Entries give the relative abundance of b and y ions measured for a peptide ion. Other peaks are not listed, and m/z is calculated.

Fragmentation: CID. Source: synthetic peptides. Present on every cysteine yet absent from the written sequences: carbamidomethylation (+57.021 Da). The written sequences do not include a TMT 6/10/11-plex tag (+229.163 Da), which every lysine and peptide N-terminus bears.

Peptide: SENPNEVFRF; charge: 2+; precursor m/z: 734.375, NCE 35
317.202 (rel. int. 140) = b1
322.187 (rel. int. 50) = y2
446.245 (rel. int. 500) = b2
454.735 (rel. int. 20) = y7 2+
469.256 (rel. int. 90) = y3
560.288 (rel. int. 720) = b3
568.324 (rel. int. 500) = y4
576.278 (rel. int. 40) = y9 2+
651.836 (rel. int. 1000) = b9 2+
657.341 (rel. int. 80) = b4
697.367 (rel. int. 90) = y5
771.383 (rel. int. 170) = b5
811.410 (rel. int. 50) = y6
900.426 (rel. int. 910) = b6
908.462 (rel. int. 600) = y7
999.494 (rel. int. 500) = b7
1022.505 (rel. int. 600) = y8
1146.563 (rel. int. 180) = b8
1151.548 (rel. int. 160) = y9

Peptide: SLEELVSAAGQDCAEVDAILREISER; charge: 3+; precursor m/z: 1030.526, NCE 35
317.202 (rel. int. 40) = b1
391.194 (rel. int. 20) = y3
430.286 (rel. int. 50) = b2
451.756 (rel. int. 10) = y7 2+
504.278 (rel. int. 80) = y4
543.817 (rel. int. 1000) = y9 2+
559.329 (rel. int. 140) = b3
601.330 (rel. int. 40) = y10 2+
633.320 (rel. int. 90) = y5
650.865 (rel. int. 150) = y11 2+
688.371 (rel. int. 250) = b4
715.386 (rel. int. 40) = y12 2+
750.904 (rel. int. 60) = y13 2+
789.421 (rel. int. 20) = y6
801.456 (rel. int. 290) = b5
830.920 (rel. int. 580) = y14 2+
888.433 (rel. int. 70) = y15 2+
900.524 (rel. int. 350) = b6
902.505 (rel. int. 50) = y7
952.463 (rel. int. 30) = y16 2+
980.973 (rel. int. 210) = y17 2+
987.556 (rel. int. 360) = b7
1015.589 (rel. int. 40) = y8
1016.492 (rel. int. 120) = y18 2+
1052.010 (rel. int. 70) = y19 2+
1058.593 (rel. int. 80) = b8
1086.627 (rel. int. 160) = y9
1095.526 (rel. int. 340) = y20 2+
1129.630 (rel. int. 180) = b9
1145.061 (rel. int. 220) = y21 2+
1186.652 (rel. int. 50) = b10
1201.654 (rel. int. 200) = y10
1229.128 (rel. int. 60) = b21 2+
1266.124 (rel. int. 120) = y23 2+
1293.650 (rel. int. 110) = b22 2+
1300.722 (rel. int. 30) = y11
1314.710 (rel. int. 80) = b11
1330.645 (rel. int. 40) = y24 2+
1350.192 (rel. int. 20) = b23 2+
1387.187 (rel. int. 130) = y25 2+
1393.708 (rel. int. 70) = b24 2+
1429.765 (rel. int. 340) = y12
1458.229 (rel. int. 450) = b25 2+
1589.768 (rel. int. 20) = b13
1660.832 (rel. int. 40) = y14
1789.848 (rel. int. 60) = b15
1888.916 (rel. int. 20) = b16

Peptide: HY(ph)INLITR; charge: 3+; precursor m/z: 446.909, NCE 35
175.119 (rel. int. 50) = y1
184.118 (rel. int. 20) = b1 2+
276.167 (rel. int. 220) = y2
305.633 (rel. int. 200) = b2 2+
362.175 (rel. int. 330) = b3 2+
367.229 (rel. int. 170) = b1
389.251 (rel. int. 420) = y3
419.197 (rel. int. 1000) = b4 2+
475.739 (rel. int. 400) = b5 2+
502.335 (rel. int. 260) = y4
532.281 (rel. int. 20) = b6 2+
582.804 (rel. int. 20) = b7 2+
610.259 (rel. int. 140) = b2
616.378 (rel. int. 510) = y5
723.343 (rel. int. 50) = b3
729.462 (rel. int. 20) = y6
837.386 (rel. int. 40) = b4

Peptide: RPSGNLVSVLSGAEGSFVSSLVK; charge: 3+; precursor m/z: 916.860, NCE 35
371.214 (rel. int. 20) = b5 2+
376.276 (rel. int. 250) = y1
386.271 (rel. int. 40) = b1
427.756 (rel. int. 30) = b6 2+
475.344 (rel. int. 360) = y2
477.290 (rel. int. 70) = b7 2+
520.806 (rel. int. 130) = b8 2+
570.356 (rel. int. 150) = b3
588.428 (rel. int. 160) = y3
627.378 (rel. int. 290) = b4
670.398 (rel. int. 210) = b11 2+
675.460 (rel. int. 320) = y4
676.885 (rel. int. 20) = y11 2+
698.909 (rel. int. 180) = b12 2+
734.428 (rel. int. 330) = b13 2+
741.421 (rel. int. 20) = b5
748.912 (rel. int. 10) = y13 2+
762.492 (rel. int. 890) = y5
798.949 (rel. int. 790) = b14 2+
805.454 (rel. int. 10) = y14 2+
827.460 (rel. int. 320) = b15 2+
854.505 (rel. int. 40) = b6
861.561 (rel. int. 570) = y6
870.976 (rel. int. 550) = b16 2+
898.504 (rel. int. 20) = y16 2+
944.510 (rel. int. 610) = b17 2+
953.573 (rel. int. 90) = b7
994.044 (rel. int. 1000) = b18 2+
1008.629 (rel. int. 220) = y7
1037.560 (rel. int. 420) = b19 2+
1040.605 (rel. int. 50) = b8
1081.076 (rel. int. 240) = b20 2+
1095.661 (rel. int. 120) = y8
1137.618 (rel. int. 440) = b21 2+
1139.673 (rel. int. 110) = b9
1152.683 (rel. int. 330) = y9
1182.155 (rel. int. 30) = y22 2+
1187.152 (rel. int. 470) = b22 2+
1252.757 (rel. int. 110) = b10
1281.725 (rel. int. 130) = y10
1339.790 (rel. int. 50) = b11
1352.762 (rel. int. 30) = y11
1396.811 (rel. int. 30) = b12
1409.784 (rel. int. 90) = y12
1467.848 (rel. int. 40) = b13
1496.816 (rel. int. 90) = y13
1596.891 (rel. int. 30) = b14
1609.900 (rel. int. 40) = y14
1653.912 (rel. int. 10) = b15
1740.944 (rel. int. 10) = b16
1888.013 (rel. int. 10) = b17

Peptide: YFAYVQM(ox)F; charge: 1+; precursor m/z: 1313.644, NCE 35
393.234 (rel. int. 50) = b1
441.180 (rel. int. 10) = y3
540.302 (rel. int. 170) = b2
611.339 (rel. int. 320) = b3
703.312 (rel. int. 20) = y5
774.402 (rel. int. 770) = b4
873.471 (rel. int. 1000) = b5
921.417 (rel. int. 40) = y7
1001.529 (rel. int. 750) = b6
1148.565 (rel. int. 420) = b7

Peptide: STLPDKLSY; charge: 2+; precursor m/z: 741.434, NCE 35
317.202 (rel. int. 150) = b1
382.197 (rel. int. 10) = y3
418.250 (rel. int. 420) = b2
476.271 (rel. int. 20) = y6 2+
531.334 (rel. int. 650) = b3
532.813 (rel. int. 160) = y7 2+
550.839 (rel. int. 450) = b6 2+
583.337 (rel. int. 20) = y8 2+
607.381 (rel. int. 680) = b7 2+
628.387 (rel. int. 60) = b4
650.897 (rel. int. 670) = b8 2+
743.414 (rel. int. 50) = b5
854.482 (rel. int. 30) = y5
951.535 (rel. int. 1000) = y6
1064.619 (rel. int. 150) = y7
1165.667 (rel. int. 170) = y8

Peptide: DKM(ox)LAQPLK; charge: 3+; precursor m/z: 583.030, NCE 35
345.197 (rel. int. 250) = b1
376.276 (rel. int. 750) = y1
481.791 (rel. int. 500) = b4 2+
489.360 (rel. int. 250) = y2
517.309 (rel. int. 1000) = b5 2+
586.413 (rel. int. 500) = y3
702.455 (rel. int. 500) = b2
714.471 (rel. int. 250) = y4
785.508 (rel. int. 250) = y5

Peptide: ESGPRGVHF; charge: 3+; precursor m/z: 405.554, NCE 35
166.086 (rel. int. 150) = y1
230.121 (rel. int. 10) = y4 2+
303.145 (rel. int. 40) = y2
356.698 (rel. int. 330) = y6 2+
359.213 (rel. int. 90) = b1
378.714 (rel. int. 30) = b5 2+
385.209 (rel. int. 20) = y7 2+
428.725 (rel. int. 80) = y8 2+
446.245 (rel. int. 10) = b2
456.759 (rel. int. 870) = b7 2+
459.235 (rel. int. 20) = y4
503.266 (rel. int. 80) = b3
525.288 (rel. int. 1000) = b8 2+

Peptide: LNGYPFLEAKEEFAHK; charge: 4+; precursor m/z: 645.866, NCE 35
257.171 (rel. int. 290) = y2 2+
292.690 (rel. int. 60) = y3 2+
330.513 (rel. int. 20) = y6 3+
343.254 (rel. int. 60) = b1
366.224 (rel. int. 150) = y4 2+
376.276 (rel. int. 470) = y1
430.745 (rel. int. 110) = y5 2+
449.599 (rel. int. 20) = y7 3+
457.297 (rel. int. 60) = b2
473.278 (rel. int. 170) = y8 3+
495.266 (rel. int. 60) = y6 2+
513.335 (rel. int. 600) = y2
514.319 (rel. int. 370) = b3
516.292 (rel. int. 90) = y9 3+
553.987 (rel. int. 160) = y10 3+
584.372 (rel. int. 290) = y3
603.010 (rel. int. 80) = y11 3+
635.361 (rel. int. 630) = y12 3+
673.895 (rel. int. 260) = y7 2+
677.382 (rel. int. 1000) = b4
708.723 (rel. int. 40) = y14 3+
709.414 (rel. int. 440) = y8 2+
731.440 (rel. int. 320) = y4
735.730 (rel. int. 210) = b15 3+
746.737 (rel. int. 70) = y15 3+
774.435 (rel. int. 660) = b5
796.466 (rel. int. 240) = b10 2+
830.477 (rel. int. 520) = y10 2+
860.483 (rel. int. 400) = y5
904.011 (rel. int. 250) = y11 2+
921.503 (rel. int. 470) = b6
925.509 (rel. int. 630) = b12 2+
952.538 (rel. int. 370) = y12 2+
989.525 (rel. int. 70) = y6
999.043 (rel. int. 280) = b13 2+
1034.587 (rel. int. 730) = b7
1062.580 (rel. int. 20) = y14 2+
1163.630 (rel. int. 60) = b8